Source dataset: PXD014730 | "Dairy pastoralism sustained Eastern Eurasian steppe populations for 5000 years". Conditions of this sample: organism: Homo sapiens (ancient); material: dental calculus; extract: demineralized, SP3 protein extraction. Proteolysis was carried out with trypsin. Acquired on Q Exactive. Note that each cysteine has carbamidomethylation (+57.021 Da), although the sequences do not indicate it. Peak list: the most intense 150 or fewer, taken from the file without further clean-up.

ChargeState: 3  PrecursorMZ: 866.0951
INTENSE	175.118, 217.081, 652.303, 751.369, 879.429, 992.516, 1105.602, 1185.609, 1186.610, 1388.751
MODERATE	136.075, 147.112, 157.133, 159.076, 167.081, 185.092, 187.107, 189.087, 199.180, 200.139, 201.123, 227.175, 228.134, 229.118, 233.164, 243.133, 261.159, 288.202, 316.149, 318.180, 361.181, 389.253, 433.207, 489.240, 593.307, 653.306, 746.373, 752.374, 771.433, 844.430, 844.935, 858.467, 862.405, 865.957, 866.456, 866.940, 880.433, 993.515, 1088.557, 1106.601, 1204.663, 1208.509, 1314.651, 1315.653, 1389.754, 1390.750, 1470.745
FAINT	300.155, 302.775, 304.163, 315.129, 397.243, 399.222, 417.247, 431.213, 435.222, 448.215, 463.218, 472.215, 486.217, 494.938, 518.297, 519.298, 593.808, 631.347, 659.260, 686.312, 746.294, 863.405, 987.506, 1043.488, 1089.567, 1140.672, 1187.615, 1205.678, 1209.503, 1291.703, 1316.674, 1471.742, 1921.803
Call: SEVFSTAEDNQPSVLIQVYQGER
Confidence in the match: confident, 99%
Monoisotopic mass: 2595.2453 Da
Precursor error: +7.0 ppm
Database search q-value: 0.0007
Neutral mass: 2595.263 Da
Ion assignments:
136.075 immonium Y
167.081 internal-PS-H2O
175.118 y1
185.092 internal-PS
187.107 internal-SV
189.087 a2
199.180 internal-LI-CO
200.139 internal-QV-CO
201.123 internal-EV-CO
217.081 b2
227.175 internal-LI
228.134 internal-QV
229.118 internal-EV
304.163 y2
315.129 internal-QGE
316.149 b3
361.181 y3
397.243 internal-PSVL
431.213 y7-H2O++
435.222 a4
448.215 internal-VYQG
463.218 b4
472.215 y4-NH3
489.240 y4
652.303 y5
653.306 y5 13C
751.369 y6
752.374 y6 13C
862.405 y7-NH3
863.405 y7-NH3 13C
879.429 y7
880.433 y7 13C
992.516 y8
993.515 y8 13C
1088.557 y9-NH3
1089.567 y9-NH3 13C
1105.602 y9
1106.601 y9 13C
1204.663 y10
1208.509 b11
1209.503 b11 13C
1291.703 y11
1388.751 y12
1389.754 y12 13C
1390.750 y12 13C2